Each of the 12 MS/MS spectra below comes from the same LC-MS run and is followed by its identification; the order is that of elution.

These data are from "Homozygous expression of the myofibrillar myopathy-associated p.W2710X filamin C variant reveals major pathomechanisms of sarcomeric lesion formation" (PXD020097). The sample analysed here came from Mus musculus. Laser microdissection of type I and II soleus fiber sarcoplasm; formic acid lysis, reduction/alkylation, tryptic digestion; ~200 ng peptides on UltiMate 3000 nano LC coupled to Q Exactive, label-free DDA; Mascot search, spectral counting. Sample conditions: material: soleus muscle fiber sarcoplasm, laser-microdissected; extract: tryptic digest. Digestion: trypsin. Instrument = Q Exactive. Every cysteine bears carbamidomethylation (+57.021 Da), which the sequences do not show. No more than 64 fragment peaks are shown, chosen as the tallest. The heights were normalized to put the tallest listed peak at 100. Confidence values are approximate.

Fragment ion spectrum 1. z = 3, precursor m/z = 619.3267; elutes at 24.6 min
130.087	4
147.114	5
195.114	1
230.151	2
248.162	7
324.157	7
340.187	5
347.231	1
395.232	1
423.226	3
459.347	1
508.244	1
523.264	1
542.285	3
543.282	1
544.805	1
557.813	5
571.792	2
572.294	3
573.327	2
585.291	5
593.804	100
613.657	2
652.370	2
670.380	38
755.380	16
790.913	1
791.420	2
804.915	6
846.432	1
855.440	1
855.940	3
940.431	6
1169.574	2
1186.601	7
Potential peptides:
1. TKYDRPGRPDPPEVTK | 90%
Monoisotopic mass: 1854.9588 Da | Bonds covered: 7 of 15
Ion assignments:
593.804,b(10)²⁺
670.380,y(6)
755.380,b(13)²⁺
324.157,internal-PPE
248.162,y(2)
1186.601,b(10)
804.915,b(14)²⁺
147.114,y(1)
585.291,b(10)-NH3²⁺
130.087,y(1)-NH3
423.226,internal-PPEV
230.151,b(2)
652.370,y(6)-H2O
573.327,y(5)
1169.574,b(10)-NH3
613.657,precursor-NH3³⁺
347.231,y(3)
508.244,b(4)
846.432,b(15)-H2O²⁺
855.440,b(15)²⁺
523.264,internal-PGRPD
195.114,internal-PP

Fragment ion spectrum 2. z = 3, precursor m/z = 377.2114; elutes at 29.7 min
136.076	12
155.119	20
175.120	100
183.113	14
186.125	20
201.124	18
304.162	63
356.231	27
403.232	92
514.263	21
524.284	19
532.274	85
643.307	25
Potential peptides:
1. QAALTLEVER | 90%
Monoisotopic mass: 1128.6139 Da | Bonds covered: 4 of 9
Ion assignments:
175.120,y(1)
403.232,y(3)
532.274,y(4)
304.162,y(2)
514.263,y(4)-H2O

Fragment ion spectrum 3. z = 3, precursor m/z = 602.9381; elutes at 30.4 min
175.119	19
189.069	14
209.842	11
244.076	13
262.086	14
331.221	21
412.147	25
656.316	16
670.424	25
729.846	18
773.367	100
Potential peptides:
1. CTSFALESCAHPDRR | 90%
Monoisotopic mass: 1805.7937 Da | Bonds covered: 5 of 14
Ion assignments:
773.367,y(13)²⁺
331.221,y(2)
175.119,y(1)
729.846,y(12)²⁺
656.316,y(11)²⁺
262.086,b(2)
244.076,b(2)-H2O

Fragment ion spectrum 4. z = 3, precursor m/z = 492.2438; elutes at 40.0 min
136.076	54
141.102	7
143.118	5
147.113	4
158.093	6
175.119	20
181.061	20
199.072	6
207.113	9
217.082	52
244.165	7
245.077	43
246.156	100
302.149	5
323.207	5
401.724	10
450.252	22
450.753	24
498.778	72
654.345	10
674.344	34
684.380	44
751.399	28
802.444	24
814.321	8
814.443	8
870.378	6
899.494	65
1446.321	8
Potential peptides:
1. DEYAPPKAELDAR | 99%
Monoisotopic mass: 1473.7100 Da | Bonds covered: 7 of 12
Ion assignments:
246.156,y(2)
498.778,y(9)²⁺
899.494,y(8)
136.076,Y immonium
217.082,a(2)
245.077,b(2)
674.344,y(6)
450.753,y(8)²⁺ iso1
802.444,y(7)
450.252,y(8)²⁺
175.119,y(1)
401.724,y(7)²⁺
654.345,internal-PKAELD
158.093,y(1)-NH3
323.207,internal-PPK

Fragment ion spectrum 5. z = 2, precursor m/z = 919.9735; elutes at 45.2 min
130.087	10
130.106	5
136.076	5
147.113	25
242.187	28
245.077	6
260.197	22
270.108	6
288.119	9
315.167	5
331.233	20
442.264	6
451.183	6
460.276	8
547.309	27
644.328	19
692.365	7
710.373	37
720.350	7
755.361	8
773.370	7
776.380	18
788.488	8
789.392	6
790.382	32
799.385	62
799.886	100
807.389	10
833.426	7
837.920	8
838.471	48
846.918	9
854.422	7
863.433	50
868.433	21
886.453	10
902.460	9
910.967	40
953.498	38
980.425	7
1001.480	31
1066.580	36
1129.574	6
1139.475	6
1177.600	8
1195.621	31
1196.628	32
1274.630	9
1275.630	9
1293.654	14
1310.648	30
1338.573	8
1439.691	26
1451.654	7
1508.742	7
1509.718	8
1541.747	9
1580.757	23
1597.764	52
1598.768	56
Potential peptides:
1. LKGTEDELDKYSEALK | 99%
Monoisotopic mass: 1837.9309 Da | Bonds covered: 14 of 15
Ion assignments:
799.886,y(14)²⁺ iso1
799.385,y(14)²⁺
1598.768,y(14) iso1
1597.764,y(14)
863.433,y(15)²⁺
838.471,y(7)
910.967,precursor-H2O²⁺
953.498,y(8)
710.373,y(6)
1066.580,y(9)
1196.628,y(10) iso1
790.382,b(14)²⁺
1195.621,y(10)
1001.480,b(9)
1310.648,y(11)
242.187,b(2)
547.309,y(5)
1439.691,y(12)
147.113,y(1)
260.197,y(2)
331.233,y(3)
644.328,b(6)
130.087,y(1)-NH3
886.453,b(8)
1275.630,b(11)-H2O iso1
1274.630,b(11)-H2O
288.119,internal-GTE
846.918,b(15)²⁺
755.361,b(7)-H2O
460.276,y(4)
837.920,b(15)-H2O²⁺
720.350,y(12)²⁺
773.370,b(7)
854.422,y(15)-H2O²⁺
692.365,y(6)-H2O
1129.574,b(10)
442.264,y(4)-H2O
451.183,internal-YSEA
245.077,internal-ED
270.108,internal-GTE-H2O
136.076,Y immonium

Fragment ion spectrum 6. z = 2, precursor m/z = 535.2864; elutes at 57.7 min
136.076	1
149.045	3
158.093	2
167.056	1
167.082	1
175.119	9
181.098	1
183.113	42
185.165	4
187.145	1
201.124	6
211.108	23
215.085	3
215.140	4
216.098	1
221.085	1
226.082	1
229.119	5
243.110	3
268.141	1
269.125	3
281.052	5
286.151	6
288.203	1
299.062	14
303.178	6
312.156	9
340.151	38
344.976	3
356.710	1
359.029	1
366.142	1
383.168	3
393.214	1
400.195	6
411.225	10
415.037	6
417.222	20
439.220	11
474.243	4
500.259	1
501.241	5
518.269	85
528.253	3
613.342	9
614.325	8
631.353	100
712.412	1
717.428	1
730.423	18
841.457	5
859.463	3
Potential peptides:
1. [-17.0265]-QVEVLTNQR | 99%
Monoisotopic mass: 1068.5564 Da | Bonds covered: 7 of 8
Ion assignments:
631.353,y(5)
518.269,y(4)
183.113,a(2)
340.151,b(3)
211.108,b(2)
417.222,y(3)
730.423,y(6)
439.220,b(4)
411.225,a(4)
175.119,y(1)
613.342,y(5)-H2O
312.156,a(3)
614.325,y(5)-NH3
201.124,internal-VE-CO
303.178,y(2)
400.195,y(3)-NH3
286.151,y(2)-NH3
841.457,y(7)-H2O
229.119,internal-VE
501.241,y(4)-NH3
215.140,internal-LT
859.463,y(7)
243.110,internal-NQ
158.093,y(1)-NH3
356.710,y(6)-H2O²⁺
216.098,internal-TN
712.412,y(6)-H2O
500.259,y(4)-H2O
187.145,internal-LT-CO

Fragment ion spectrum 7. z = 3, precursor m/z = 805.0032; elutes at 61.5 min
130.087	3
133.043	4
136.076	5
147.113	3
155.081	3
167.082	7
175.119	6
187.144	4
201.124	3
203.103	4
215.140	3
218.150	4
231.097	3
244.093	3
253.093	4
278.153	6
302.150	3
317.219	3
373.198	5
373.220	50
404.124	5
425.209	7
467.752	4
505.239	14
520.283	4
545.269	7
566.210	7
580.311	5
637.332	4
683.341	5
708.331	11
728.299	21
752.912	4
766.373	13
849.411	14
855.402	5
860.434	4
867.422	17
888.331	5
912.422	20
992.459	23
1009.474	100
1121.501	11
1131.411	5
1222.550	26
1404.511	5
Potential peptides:
1. DHTGGPYCNECLPGFYGDPTR | 99%
Monoisotopic mass: 2411.9899 Da | Bonds covered: 11 of 20
Ion assignments:
1009.474,y(9)
373.220,y(3)
728.299,b(7)
912.422,y(8)
505.239,y(9)²⁺
708.331,y(6)
545.269,y(5)
566.210,b(10)²⁺
175.119,y(1)
1131.411,b(10)
855.402,y(7)
404.124,internal-CNE
136.076,Y immonium
888.331,b(8)
133.043,C(cam) immonium
253.093,b(2)
155.081,internal-GP
302.150,internal-PGF
244.093,internal-NE

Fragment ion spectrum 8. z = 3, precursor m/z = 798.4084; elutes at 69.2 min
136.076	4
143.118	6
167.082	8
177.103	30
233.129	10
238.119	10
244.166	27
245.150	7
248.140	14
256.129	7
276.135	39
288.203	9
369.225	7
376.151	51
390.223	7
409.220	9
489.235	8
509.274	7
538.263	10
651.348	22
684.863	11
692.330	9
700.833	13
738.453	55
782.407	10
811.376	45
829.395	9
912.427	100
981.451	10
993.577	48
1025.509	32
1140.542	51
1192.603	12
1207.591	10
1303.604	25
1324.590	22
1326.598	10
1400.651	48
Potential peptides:
1. KKDPVAVPSAPYDITCLESFR | 99%
Monoisotopic mass: 2392.2097 Da | Bonds covered: 10 of 20
Ion assignments:
912.427,y(7)
738.453,b(7)
1140.542,y(9)
376.151,internal-PYD
1400.651,y(11)
993.577,b(10)
811.376,y(6)
1025.509,y(8)
1303.604,y(10)
651.348,y(5)
700.833,y(11)²⁺
684.863,b(13)²⁺
238.119,internal-PSA-H2O
538.263,y(4)
409.220,y(3)
489.235,internal-PYDI
256.129,internal-PSA
136.076,Y immonium

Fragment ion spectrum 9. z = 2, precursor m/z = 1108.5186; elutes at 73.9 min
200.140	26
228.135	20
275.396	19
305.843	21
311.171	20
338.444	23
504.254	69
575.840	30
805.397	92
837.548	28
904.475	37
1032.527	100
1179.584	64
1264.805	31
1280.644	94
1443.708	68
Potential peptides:
1. NLTEGEEYTFQVMAVNSAGR | 90%
Monoisotopic mass: 2215.0215 Da | Bonds covered: 7 of 19
Ion assignments:
1032.527,y(10)
1280.644,y(12)
805.397,y(8)
504.254,y(5)
1443.708,y(13)
904.475,y(9)
200.140,a(2)
311.171,b(3)-H2O
228.135,b(2)

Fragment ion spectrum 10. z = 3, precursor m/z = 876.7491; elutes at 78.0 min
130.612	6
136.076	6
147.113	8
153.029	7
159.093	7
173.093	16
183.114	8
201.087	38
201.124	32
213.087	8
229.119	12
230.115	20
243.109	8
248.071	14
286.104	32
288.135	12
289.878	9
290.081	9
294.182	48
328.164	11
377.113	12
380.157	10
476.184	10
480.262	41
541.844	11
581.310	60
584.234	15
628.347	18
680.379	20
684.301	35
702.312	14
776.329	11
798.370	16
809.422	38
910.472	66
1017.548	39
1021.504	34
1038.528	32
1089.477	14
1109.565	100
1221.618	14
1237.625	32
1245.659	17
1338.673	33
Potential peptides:
1. AEAGNSATLSCEVTQAQTEVTWFK | 99%
Monoisotopic mass: 2627.2173 Da | Bonds covered: 13 of 23
Ion assignments:
1109.565,y(9)
910.472,y(7)
581.310,y(4)
294.182,y(2)
480.262,y(3)
809.422,y(6)
201.087,b(2)
684.301,b(8)-H2O
1021.504,y(8)-NH3
1338.673,y(11)
1237.625,y(10)
1038.528,y(8)
201.124,internal-LS
230.115,internal-TQ
680.379,y(5)
173.093,a(2)
798.370,b(9)-NH3
584.234,b(7)-NH3
248.071,internal-SC
702.312,b(8)
229.119,internal-EV
377.113,internal-SCE
288.135,internal-TW
328.164,internal-QAQ
476.184,internal-SCEV
290.081,internal-CE
243.109,internal-AGN
183.114,internal-LS-H2O
147.113,y(1)
159.093,W immonium

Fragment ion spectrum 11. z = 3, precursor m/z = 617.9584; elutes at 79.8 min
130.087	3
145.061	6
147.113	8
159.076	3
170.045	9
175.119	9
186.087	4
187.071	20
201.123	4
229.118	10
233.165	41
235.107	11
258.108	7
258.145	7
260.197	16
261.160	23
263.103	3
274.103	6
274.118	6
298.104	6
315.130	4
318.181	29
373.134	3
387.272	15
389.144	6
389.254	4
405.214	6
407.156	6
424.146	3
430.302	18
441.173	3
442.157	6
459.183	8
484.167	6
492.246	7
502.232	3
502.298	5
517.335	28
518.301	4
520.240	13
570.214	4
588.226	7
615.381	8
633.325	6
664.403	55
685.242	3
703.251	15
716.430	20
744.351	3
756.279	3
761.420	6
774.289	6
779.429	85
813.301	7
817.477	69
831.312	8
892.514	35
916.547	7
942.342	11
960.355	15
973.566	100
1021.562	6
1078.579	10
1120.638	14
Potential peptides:
1. SGEGQEDAGELDFSGLLK | 99%
Monoisotopic mass: 1850.8534 Da | Bonds covered: 14 of 17
Ion assignments:
779.429,y(7)
664.403,y(6)
892.514,y(8)
517.335,y(5)
187.071,internal-GE
430.302,y(4)
260.197,y(2)
960.355,b(10)
703.251,b(7)
235.107,internal-FS
942.342,b(10)-H2O
229.118,internal-LD
1078.579,y(10)
459.183,b(5)
147.113,y(1)
831.312,b(9)
258.145,internal-SGL
813.301,b(9)-H2O
588.226,b(6)
258.108,internal-QE
442.157,b(5)-NH3
774.289,b(8)
1021.562,y(9)
407.156,internal-DFSG
405.214,internal-FSGL
274.103,b(3)
761.420,y(7)-H2O
145.061,b(2)
201.123,internal-LD-CO
186.087,internal-GQ
570.214,b(6)-H2O
315.130,internal-EGQ
441.173,b(5)-H2O
130.087,y(1)-NH3
685.242,b(7)-H2O
756.279,b(8)-H2O
263.103,internal-DF
373.134,internal-QED
159.076,internal-GE-CO

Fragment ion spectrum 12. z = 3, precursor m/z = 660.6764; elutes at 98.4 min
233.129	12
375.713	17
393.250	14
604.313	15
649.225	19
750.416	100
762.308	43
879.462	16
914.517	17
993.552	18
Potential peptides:
1. DSCSAQILILEPPYFVK | 90%
Monoisotopic mass: 1979.0074 Da | Bonds covered: 5 of 16
Ion assignments:
750.416,y(6)
762.308,b(7)
649.225,b(6)
375.713,y(6)²⁺
879.462,y(7)
604.313,internal-PPYFV
393.250,y(3)